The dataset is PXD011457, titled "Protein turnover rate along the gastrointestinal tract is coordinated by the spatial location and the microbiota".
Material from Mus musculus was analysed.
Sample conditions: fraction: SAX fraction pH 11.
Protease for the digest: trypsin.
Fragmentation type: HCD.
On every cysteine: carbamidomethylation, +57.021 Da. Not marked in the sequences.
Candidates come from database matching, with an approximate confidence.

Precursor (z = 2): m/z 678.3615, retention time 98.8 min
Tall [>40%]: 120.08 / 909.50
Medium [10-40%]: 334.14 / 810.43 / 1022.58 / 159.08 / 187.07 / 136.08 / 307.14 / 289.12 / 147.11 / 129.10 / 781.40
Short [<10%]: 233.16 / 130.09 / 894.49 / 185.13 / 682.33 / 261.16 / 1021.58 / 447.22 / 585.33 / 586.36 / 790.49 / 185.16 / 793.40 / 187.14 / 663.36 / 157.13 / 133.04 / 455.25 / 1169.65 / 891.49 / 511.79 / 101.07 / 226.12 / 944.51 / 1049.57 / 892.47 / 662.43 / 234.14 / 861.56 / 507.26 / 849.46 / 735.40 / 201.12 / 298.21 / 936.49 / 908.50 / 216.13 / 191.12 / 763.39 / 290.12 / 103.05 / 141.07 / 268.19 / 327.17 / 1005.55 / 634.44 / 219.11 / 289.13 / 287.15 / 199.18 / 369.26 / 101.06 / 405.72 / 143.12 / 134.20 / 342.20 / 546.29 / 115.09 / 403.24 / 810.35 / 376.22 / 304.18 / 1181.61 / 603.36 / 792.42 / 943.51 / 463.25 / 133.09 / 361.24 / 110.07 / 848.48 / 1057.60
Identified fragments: {"y(1)": 147.11, "y(2)": 307.14, "y(4)": 507.26, "y(5)": 663.36, "y(6)": 810.43, "y(6) 2+": 405.72, "y(7)": 909.50, "y(7) 2+": 455.25, "y(8)": 1022.58, "y(8) 2+": 511.79, "y(9)": 1169.65, "y(9) 2+": 585.33, "b(2)": 187.07, "b(3)": 334.14, "b(4)": 447.22, "b(5)": 546.29, "b(7)": 849.46, "b(8)": 936.49, "b(9)": 1049.57, "y(1)-H2O": 129.10, "y(1)-NH3": 130.09, "y(2)-H2O": 289.13, "y(2)-NH3": 290.12, "y(6)-H2O": 792.42, "y(6)-NH3": 793.40, "y(7)-H2O": 891.49, "y(7)-NH3": 892.47, "y(8)-NH3": 1005.55, "a(2)": 159.08, "a(8)": 908.50, "a(9)": 1021.58, "internal AF-CO": 191.12, "internal SL": 201.12, "internal AF": 219.11, "internal FL-CO": 233.16, "internal FL": 261.16, "internal FR": 304.18, "internal VFR": 403.24, "imm. F": 120.08, "imm. C(cam)": 133.04}
Sequence: DAFLVFRSLCK
Est. probability: 0.99
Close rivals: none
PTMs: only the fixed ones
Formula: C62H98N16O16S
Theoretical neutral mass: 1354.7067 Da
Error: +1.3 ppm
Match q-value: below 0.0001
Order not fixed by the main ion series: D1-A2
Probable second peptide in the scan: IAILDIEPQTLK, 2+, precursor 677.40. Ions: b(2) 185.13, b(3) 298.21, y(3) 361.24, y(5) 586.36, y(8) 943.51